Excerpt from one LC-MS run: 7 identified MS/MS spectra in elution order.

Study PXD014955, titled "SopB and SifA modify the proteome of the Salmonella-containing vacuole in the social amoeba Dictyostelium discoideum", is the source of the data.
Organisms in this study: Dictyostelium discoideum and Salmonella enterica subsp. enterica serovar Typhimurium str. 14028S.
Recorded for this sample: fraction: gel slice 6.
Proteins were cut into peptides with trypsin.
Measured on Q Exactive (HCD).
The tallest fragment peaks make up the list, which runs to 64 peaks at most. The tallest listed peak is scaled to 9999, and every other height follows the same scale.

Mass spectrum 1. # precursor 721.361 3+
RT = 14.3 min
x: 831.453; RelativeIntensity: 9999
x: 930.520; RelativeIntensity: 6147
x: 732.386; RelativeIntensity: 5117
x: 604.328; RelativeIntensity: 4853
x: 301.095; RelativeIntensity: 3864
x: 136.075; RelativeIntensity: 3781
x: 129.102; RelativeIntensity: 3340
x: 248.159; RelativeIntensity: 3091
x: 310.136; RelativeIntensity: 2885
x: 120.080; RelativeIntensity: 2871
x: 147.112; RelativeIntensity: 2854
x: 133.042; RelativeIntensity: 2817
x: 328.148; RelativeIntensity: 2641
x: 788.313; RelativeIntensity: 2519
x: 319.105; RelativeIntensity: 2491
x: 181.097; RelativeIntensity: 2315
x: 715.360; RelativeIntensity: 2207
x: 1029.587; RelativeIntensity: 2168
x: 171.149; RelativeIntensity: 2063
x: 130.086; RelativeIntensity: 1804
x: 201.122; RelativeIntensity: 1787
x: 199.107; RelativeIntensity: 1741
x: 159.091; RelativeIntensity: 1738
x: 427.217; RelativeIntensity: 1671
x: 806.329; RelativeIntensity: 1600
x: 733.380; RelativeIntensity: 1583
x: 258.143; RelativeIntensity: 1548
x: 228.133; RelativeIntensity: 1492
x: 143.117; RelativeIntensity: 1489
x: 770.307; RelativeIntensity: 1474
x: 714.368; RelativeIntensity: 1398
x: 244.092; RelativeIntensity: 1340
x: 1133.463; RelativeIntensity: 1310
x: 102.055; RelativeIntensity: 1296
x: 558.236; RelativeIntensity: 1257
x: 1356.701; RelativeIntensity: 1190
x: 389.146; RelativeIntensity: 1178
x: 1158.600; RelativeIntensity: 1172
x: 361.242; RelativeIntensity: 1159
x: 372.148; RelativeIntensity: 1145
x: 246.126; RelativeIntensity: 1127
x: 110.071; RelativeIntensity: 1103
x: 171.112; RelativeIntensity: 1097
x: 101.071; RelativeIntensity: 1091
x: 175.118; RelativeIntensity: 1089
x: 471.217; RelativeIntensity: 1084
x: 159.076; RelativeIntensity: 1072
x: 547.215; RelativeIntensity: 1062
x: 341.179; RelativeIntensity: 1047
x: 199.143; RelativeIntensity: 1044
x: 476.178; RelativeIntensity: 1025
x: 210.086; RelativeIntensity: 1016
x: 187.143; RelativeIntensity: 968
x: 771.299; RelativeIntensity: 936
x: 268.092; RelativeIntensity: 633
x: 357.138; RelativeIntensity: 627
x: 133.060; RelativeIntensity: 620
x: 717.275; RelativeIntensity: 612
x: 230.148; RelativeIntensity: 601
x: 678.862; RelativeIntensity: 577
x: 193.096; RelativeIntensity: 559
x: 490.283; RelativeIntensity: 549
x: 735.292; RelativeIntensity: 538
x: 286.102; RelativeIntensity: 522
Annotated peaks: imm(Q) = 101.071 | imm(E) = 102.055 | y1-18 = 129.102 | y1-17 = 130.086 | imm(C(cam)) = 133.042 | y1 = 147.112 | b2 = 159.076 | PT-28 internal = 171.112 | VV-28 internal = 171.149 | PT-18 internal = 181.097 | PT internal = 199.107 | VV internal = 199.143 | VQ internal = 228.133 | y2-18 = 230.148 | NE internal = 244.092 | y2 = 248.159 | b3-18 = 301.095 | PTE-18 internal = 310.136 | b3 = 319.105 | PTE internal = 328.148 | y3 = 361.242 | QNE internal = 372.148 | C[+57.0215]ID internal = 389.146 | PTEV internal = 427.217 | VQNE internal = 471.217 | SC[+57.0215]ID internal = 476.178 | y4 = 490.283 | b5 = 547.215 | y5 = 604.328 | y12(2+) = 678.862 | y6-18 = 714.368 | b7-18 = 717.275 | y6 = 732.386 | b7 = 735.292 | b8-18 = 788.313 | b8 = 806.329 | y7 = 831.453 | y8 = 930.520 | y9 = 1029.587 | b11 = 1133.463
Putative IDs: {"ASC[+57.0215]IDSTAPTEVVVQNEITK": "99%"}
Measured neutral mass: 2161.061 Da

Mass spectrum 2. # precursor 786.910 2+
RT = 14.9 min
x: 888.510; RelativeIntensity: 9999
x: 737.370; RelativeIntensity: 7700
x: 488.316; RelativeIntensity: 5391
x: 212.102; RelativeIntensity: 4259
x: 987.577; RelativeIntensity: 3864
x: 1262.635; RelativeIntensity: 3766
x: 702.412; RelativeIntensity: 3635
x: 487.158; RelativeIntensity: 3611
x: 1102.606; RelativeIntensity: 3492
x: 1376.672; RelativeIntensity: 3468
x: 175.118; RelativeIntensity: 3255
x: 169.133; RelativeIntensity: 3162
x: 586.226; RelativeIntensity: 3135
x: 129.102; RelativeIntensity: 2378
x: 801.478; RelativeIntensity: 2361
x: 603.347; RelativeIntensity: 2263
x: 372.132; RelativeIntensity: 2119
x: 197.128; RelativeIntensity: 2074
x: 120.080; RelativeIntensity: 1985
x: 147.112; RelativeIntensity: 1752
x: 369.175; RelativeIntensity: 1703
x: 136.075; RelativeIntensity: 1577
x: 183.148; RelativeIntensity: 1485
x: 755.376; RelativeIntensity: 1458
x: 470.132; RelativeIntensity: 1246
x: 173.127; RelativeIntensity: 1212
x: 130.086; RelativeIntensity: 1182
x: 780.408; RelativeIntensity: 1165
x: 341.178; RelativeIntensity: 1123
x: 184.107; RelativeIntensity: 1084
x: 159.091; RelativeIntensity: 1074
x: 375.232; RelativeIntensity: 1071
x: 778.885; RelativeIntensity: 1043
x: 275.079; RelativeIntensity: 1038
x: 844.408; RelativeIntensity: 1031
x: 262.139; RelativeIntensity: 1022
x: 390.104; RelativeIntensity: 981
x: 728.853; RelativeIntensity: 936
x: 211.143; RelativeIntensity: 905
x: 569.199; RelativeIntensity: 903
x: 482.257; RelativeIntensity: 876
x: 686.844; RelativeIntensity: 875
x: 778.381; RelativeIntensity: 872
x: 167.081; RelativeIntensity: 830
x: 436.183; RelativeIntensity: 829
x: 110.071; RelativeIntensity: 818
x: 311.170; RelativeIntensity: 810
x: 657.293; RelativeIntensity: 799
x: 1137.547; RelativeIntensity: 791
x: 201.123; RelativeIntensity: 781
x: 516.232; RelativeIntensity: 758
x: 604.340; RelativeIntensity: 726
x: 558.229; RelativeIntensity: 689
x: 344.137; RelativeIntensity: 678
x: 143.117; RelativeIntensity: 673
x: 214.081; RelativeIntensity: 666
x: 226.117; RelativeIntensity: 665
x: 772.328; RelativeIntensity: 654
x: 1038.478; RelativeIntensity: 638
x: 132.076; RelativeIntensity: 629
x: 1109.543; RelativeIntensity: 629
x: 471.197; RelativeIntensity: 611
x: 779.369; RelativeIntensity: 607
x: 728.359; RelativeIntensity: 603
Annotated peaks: a2 = 169.133 | TV-28 internal = 173.127 | y1 = 175.118 | PN-28 internal = 184.107 | b2 = 197.128 | TV internal = 201.123 | PN internal = 212.102 | NC[+57.0215] internal = 275.079 | b3 = 311.170 | PNC[+57.0215] internal = 372.132 | y3 = 375.232 | NC[+57.0215]D internal = 390.104 | b4 = 471.197 | PNC[+57.0215]D internal = 487.158 | y4 = 488.316 | a5 = 558.229 | b5-17 = 569.199 | b5 = 586.226 | y5 = 603.347 | y6 = 702.412 | y13-18(2+) = 728.359 | y13-17(2+) = 728.853 | y13(2+) = 737.370 | b7 = 772.328 | p-17(2+) = 778.381 | p-17(2+) iso1 = 778.885 | y7 = 801.478 | y8 = 888.510 | y9 = 987.577 | y10 = 1102.606 | y11 = 1262.635 | y12 = 1376.672
Putative IDs: {"VPNC[+57.0215]DVSVVDLTVR": "90%"}
Measured neutral mass: 1571.805 Da

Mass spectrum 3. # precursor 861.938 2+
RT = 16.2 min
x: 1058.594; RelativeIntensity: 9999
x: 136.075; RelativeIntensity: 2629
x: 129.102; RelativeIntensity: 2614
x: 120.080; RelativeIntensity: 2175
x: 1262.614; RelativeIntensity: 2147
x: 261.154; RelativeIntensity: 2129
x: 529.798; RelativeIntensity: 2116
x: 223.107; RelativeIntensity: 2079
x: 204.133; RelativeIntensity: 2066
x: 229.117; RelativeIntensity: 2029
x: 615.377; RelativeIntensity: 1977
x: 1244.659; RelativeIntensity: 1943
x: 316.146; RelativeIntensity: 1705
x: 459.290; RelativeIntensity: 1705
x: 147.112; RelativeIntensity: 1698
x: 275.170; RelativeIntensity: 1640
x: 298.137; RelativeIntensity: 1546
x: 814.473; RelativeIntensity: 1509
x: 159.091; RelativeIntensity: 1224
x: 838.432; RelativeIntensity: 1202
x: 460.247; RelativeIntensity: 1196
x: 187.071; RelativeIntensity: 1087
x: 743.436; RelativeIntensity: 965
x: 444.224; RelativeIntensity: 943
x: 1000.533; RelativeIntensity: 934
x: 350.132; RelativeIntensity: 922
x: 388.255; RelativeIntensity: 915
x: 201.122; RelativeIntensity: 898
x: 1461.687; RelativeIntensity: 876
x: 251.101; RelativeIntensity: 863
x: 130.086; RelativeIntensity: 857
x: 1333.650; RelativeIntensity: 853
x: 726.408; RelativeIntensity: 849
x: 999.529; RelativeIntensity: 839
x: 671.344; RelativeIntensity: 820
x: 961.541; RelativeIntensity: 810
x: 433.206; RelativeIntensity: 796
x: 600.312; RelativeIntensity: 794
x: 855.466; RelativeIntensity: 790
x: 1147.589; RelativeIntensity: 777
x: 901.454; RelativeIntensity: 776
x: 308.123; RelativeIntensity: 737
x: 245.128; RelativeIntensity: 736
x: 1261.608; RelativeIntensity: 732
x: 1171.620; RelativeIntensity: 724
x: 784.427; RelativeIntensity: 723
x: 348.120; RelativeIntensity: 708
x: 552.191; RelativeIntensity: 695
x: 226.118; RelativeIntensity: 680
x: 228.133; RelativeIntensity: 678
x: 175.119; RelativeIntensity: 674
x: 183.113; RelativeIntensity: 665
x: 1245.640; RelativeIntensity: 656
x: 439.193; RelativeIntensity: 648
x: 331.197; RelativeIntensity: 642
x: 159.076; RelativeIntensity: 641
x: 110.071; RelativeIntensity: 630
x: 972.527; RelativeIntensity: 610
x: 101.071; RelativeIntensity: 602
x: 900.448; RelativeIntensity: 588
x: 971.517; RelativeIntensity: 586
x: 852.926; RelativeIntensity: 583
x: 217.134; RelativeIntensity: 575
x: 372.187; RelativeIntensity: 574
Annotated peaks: imm(Q) = 101.071 | imm(F) = 120.080 | y1-18 = 129.102 | y1-17 = 130.086 | imm(Y) = 136.075 | y1 = 147.112 | GE-28 internal = 159.076 | GE internal = 187.071 | a2 = 201.122 | y2 = 204.133 | PF-28 internal = 217.134 | SY-28 internal = 223.107 | GVA internal = 228.133 | b2 = 229.117 | PF internal = 245.128 | SY internal = 251.101 | y3 = 275.170 | b3-18 = 298.137 | SYG internal = 308.123 | b3 = 316.146 | YGE internal = 350.132 | y4 = 388.255 | PFAQ internal = 444.224 | y5 = 459.290 | y11(2+) = 529.798 | PFAQGV internal = 600.312 | y7 = 615.377 | y8-17 = 726.408 | y8 = 743.436 | y9 = 814.473 | p-18(2+) = 852.926 | y10 = 961.541 | y11 = 1058.594 | y13 = 1244.659
Putative IDs: {"LDSYGEPFAQGVALAGK": "99%"}
Measured neutral mass: 1721.861 Da

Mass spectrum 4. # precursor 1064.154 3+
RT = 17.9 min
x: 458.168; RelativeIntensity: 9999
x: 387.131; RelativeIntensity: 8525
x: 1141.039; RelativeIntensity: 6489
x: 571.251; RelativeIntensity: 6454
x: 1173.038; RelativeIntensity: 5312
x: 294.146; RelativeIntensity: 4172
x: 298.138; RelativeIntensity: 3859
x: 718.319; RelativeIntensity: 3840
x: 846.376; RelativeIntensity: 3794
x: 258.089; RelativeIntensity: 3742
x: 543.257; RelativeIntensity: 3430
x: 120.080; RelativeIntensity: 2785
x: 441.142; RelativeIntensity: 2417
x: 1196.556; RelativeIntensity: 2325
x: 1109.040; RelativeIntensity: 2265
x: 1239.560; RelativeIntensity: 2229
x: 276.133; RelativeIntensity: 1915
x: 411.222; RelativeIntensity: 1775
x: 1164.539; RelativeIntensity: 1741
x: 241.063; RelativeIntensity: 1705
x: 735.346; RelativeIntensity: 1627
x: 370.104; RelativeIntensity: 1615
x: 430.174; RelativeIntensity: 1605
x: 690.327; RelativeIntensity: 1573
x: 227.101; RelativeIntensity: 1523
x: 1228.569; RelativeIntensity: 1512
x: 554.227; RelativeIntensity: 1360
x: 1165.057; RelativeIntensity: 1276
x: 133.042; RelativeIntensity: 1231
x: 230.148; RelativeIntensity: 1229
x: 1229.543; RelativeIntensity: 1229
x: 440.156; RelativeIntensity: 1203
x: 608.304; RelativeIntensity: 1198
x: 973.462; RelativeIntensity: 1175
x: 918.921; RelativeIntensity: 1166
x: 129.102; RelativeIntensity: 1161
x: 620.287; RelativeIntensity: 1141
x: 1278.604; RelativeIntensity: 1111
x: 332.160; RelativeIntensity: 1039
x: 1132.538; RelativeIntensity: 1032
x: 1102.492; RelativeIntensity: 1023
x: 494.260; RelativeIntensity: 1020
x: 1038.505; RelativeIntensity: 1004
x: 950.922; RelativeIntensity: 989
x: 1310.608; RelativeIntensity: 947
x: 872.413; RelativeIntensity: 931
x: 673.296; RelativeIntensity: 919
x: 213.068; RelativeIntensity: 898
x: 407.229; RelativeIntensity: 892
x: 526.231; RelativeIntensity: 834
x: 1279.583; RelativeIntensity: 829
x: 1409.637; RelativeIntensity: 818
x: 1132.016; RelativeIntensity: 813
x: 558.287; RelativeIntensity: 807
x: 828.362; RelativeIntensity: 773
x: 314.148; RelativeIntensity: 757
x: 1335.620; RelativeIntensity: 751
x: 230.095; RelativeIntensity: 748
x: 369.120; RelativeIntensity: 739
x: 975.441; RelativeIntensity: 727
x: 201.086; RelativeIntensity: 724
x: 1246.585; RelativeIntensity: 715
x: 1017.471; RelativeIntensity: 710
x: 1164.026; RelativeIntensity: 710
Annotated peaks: imm(F) = 120.080 | y1-18 = 129.102 | a1 = 133.042 | EA internal = 201.086 | PE internal = 227.101 | a2 = 230.095 | y2-64 = 230.148 | b2 = 258.089 | FQ internal = 276.133 | y2 = 294.146 | PEA internal = 298.138 | PSF-18 internal = 314.148 | PSF internal = 332.160 | b3-18 = 369.120 | b3 = 387.131 | y3 = 407.229 | PEAL internal = 411.222 | a4 = 430.174 | b4-18 = 440.156 | b4 = 458.168 | y4 = 494.260 | a5 = 543.257 | PEALF internal = 558.287 | b5 = 571.251 | y5 = 608.304 | y10(2+) = 620.287 | a6 = 690.327 | b6 = 718.319 | b7-18 = 828.362 | b7 = 846.376 | y7 = 872.413 | y17-64(2+) = 918.921 | y17(2+) = 950.922 | y8 = 973.462 | y9-64 = 1038.505 | y9 = 1102.492 | y21-64(2+) = 1141.039 | y21-18(2+) = 1164.026 | y21(2+) = 1173.038 | y10 = 1239.560 | y23-64(2+) = 1278.604 | y23(2+) = 1310.608 | y11-17 = 1335.620
Putative IDs: {"C[+57.0215]PEALFQPSFLGM[+15.9949]ESAGIHETTYNSIM[+15.9949]K": "99%"}
Measured neutral mass: 3189.440 Da

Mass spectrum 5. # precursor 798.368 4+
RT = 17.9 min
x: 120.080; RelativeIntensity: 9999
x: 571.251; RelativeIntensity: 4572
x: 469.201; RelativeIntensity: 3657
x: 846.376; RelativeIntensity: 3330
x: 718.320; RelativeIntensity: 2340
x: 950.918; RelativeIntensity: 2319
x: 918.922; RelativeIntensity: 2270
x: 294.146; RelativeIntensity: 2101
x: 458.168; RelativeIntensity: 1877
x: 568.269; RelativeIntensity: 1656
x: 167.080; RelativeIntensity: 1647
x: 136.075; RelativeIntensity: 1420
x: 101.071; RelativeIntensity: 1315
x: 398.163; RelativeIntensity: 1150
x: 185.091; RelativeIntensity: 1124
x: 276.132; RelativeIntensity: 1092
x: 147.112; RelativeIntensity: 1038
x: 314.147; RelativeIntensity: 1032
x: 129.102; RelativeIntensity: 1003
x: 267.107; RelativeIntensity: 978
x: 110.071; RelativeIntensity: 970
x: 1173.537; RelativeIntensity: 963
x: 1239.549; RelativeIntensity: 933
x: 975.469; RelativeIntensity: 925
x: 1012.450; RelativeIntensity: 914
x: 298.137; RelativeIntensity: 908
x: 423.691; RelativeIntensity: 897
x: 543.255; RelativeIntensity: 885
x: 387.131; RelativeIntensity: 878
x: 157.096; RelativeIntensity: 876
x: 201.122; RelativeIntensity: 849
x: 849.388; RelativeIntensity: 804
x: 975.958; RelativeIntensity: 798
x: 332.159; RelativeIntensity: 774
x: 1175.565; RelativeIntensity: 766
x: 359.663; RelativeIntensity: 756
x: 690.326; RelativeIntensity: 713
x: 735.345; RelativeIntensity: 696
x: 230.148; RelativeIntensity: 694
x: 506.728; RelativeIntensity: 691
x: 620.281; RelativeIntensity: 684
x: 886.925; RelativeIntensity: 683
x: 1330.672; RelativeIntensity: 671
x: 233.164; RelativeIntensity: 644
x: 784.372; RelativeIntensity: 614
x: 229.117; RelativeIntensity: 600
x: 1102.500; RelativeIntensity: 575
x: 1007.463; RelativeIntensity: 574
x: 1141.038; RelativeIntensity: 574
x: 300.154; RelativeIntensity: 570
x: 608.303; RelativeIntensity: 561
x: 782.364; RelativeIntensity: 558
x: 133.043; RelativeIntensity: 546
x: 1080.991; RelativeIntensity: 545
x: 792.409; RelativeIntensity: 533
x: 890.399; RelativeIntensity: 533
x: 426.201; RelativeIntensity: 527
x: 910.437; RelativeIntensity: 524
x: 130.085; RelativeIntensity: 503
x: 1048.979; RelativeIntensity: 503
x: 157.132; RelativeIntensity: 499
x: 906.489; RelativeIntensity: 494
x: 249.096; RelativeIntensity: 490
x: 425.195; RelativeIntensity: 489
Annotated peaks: imm(Q) = 101.071 | imm(H) = 110.071 | imm(F) = 120.080 | y1-18 = 129.102 | y1-17 = 130.085 | a1 = 133.043 | imm(Y) = 136.075 | y1 = 147.112 | PS-28 internal = 157.096 | PS-18 internal = 167.080 | PS internal = 185.091 | SI internal = 201.122 | y2-64 = 230.148 | HE-18 internal = 249.096 | HE internal = 267.107 | FQ internal = 276.132 | y2 = 294.146 | PEA internal = 298.137 | PSF-18 internal = 314.147 | PSF internal = 332.159 | b3 = 387.131 | b4 = 458.168 | HETT internal = 469.201 | a5 = 543.255 | b5 = 571.251 | y5 = 608.303 | y10(2+) = 620.281 | a6 = 690.326 | b6 = 718.320 | y21(3+) = 782.364 | y14(2+) = 784.372 | b7 = 846.376 | y17-64(2+) = 918.922 | y17(2+) = 950.918 | y18(2+) = 1007.463 | b9-18 = 1012.450 | y19(2+) = 1080.991 | y9 = 1102.500 | y10-64 = 1175.565 | y10 = 1239.549
Putative IDs: {"C[+57.0215]PEALFQPSFLGM[+15.9949]ESAGIHETTYNSIM[+15.9949]K": "99%"}
Measured neutral mass: 3189.443 Da

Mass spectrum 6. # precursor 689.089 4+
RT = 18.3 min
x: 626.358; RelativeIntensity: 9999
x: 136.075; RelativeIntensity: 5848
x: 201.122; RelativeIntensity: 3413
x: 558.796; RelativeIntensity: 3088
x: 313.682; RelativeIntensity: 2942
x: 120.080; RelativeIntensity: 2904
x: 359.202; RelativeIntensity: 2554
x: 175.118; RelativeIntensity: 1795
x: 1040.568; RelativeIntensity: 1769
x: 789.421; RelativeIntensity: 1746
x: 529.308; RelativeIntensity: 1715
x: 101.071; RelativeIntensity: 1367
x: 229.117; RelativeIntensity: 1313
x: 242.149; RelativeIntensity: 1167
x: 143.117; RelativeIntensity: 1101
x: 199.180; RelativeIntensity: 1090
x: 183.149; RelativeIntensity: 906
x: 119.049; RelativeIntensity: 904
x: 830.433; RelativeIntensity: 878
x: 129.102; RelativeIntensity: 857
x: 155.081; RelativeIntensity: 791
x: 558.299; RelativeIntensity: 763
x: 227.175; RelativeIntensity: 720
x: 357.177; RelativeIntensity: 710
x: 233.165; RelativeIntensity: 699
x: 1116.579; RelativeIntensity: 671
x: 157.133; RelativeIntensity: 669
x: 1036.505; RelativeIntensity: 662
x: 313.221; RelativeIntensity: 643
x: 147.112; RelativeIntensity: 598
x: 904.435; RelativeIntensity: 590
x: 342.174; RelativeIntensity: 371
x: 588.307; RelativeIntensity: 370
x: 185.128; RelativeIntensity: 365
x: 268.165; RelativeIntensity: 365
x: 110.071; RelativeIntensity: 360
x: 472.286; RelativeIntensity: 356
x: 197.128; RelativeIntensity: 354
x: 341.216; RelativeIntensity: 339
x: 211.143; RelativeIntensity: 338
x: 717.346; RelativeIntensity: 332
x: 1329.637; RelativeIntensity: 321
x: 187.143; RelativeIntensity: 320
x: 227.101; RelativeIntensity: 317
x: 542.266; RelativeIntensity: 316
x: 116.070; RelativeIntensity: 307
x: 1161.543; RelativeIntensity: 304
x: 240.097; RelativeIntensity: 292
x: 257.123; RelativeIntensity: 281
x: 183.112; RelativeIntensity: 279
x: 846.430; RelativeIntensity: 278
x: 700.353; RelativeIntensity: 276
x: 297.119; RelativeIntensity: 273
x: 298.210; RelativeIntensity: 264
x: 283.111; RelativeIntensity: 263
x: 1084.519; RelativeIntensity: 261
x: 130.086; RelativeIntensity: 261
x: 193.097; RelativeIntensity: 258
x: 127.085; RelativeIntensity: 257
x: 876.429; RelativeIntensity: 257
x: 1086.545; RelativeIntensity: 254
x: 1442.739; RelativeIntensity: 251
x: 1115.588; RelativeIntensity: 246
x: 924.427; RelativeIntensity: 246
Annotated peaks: imm(Q) = 101.071 | imm(H) = 110.071 | imm(F) = 120.080 | PG-28 internal = 127.085 | imm(Y) = 136.075 | PG internal = 155.081 | y1 = 175.118 | LP-28 internal = 183.149 | a2 = 201.122 | LP internal = 211.143 | b2 = 229.117 | LQ internal = 242.149 | QQ internal = 257.123 | PGL internal = 268.165 | y6(2+) = 313.682 | y3-17 = 342.174 | b3 = 357.177 | y3 = 359.202 | y4 = 472.286 | y5 = 529.308 | YQHI internal = 542.266 | y6 = 626.358 | y7 = 789.421 | b11 = 1329.637 | b12 = 1442.739
Putative IDs: {"DLQQGFYQHIVLSGGSSM[+15.9949]YPGLPSR": "90%"}
Measured neutral mass: 2752.327 Da

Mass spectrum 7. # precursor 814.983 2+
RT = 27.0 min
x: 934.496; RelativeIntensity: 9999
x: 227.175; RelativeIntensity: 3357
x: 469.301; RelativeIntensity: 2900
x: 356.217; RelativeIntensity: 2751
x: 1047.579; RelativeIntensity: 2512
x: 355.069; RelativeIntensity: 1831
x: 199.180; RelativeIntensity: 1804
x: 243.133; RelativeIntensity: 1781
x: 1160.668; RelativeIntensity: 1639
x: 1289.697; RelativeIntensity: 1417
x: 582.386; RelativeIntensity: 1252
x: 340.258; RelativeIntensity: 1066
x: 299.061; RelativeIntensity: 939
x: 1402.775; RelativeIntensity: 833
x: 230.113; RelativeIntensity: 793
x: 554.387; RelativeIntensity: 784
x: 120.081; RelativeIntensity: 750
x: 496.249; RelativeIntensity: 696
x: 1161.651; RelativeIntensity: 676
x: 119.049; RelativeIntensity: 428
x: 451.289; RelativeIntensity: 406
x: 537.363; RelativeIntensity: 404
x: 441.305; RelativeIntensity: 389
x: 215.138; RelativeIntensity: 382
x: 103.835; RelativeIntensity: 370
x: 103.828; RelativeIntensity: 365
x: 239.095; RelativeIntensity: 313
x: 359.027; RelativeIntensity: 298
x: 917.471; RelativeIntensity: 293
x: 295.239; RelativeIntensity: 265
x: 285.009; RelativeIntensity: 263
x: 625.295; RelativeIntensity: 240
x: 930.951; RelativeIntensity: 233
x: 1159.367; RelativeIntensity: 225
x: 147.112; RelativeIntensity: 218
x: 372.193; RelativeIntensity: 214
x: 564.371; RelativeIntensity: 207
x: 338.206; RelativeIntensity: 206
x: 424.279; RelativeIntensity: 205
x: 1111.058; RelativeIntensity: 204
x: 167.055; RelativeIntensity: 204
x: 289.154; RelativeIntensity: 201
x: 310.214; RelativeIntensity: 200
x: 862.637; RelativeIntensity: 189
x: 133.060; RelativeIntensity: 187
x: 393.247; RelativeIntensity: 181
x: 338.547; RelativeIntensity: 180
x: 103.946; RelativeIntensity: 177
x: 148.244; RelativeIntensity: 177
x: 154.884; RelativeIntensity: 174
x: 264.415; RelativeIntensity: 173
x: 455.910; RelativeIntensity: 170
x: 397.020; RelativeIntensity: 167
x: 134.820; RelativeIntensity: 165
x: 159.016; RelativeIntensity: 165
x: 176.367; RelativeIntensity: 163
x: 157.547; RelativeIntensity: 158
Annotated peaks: imm(F) = 120.081 | a2 = 199.180 | IE-28 internal = 215.138 | b2 = 227.175 | IE internal = 243.133 | LPV internal = 310.214 | LIE-18 internal = 338.206 | b3 = 340.258 | LIE internal = 356.217 | a4 = 441.305 | b4-18 = 451.289 | b4 = 469.301 | y4 = 496.249 | a5 = 554.387 | b5-18 = 564.371 | b5 = 582.386 | y5 = 625.295 | y8-17 = 917.471 | y8 = 934.496 | y9 = 1047.579 | y10 = 1160.668 | y11 = 1289.697
Putative IDs: {"LLIELLPVLESFSR": "99%"}
Measured neutral mass: 1627.951 Da